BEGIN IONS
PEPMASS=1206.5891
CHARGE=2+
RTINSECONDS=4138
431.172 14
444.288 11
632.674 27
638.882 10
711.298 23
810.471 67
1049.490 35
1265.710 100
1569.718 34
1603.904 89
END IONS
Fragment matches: 444.288 (y4), 810.471 (y8), 1265.710 (y13), 1603.904 (y16 +PQI), 711.298 (b6-98), 1049.490 (b9-98)
Candidate: T(+79.97)PPC(+57.02)C(+57.02)LPQIPGVTTPPTAPLSK [possible, 60%]

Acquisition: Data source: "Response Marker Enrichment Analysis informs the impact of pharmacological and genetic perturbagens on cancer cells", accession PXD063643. Taxonomy: Homo sapiens. This study builds and validates an enrichment method, Response Marker Enrichment Analysis, for inferring the effects of drugs on cancer cells from proteomics data. In this phosphoproteomics set, three acute myeloid leukaemia cell lines (P31/FUJ, MV4-11, HL-60) were treated with cytarabine for 2, 6 or 24 hours or left as controls, in triplicate, to build compound activity marker signatures. Recorded for this sample: strain: HL-60; material: acute myeloid leukaemia cell line cells; health: acute myeloid leukaemia; treatment: cytarabine; dose: 2 µM; time: 2 h; extract: phosphopeptide enrichment (TiO2). Digested with trypsin. The instrument in this experiment was Q Exactive.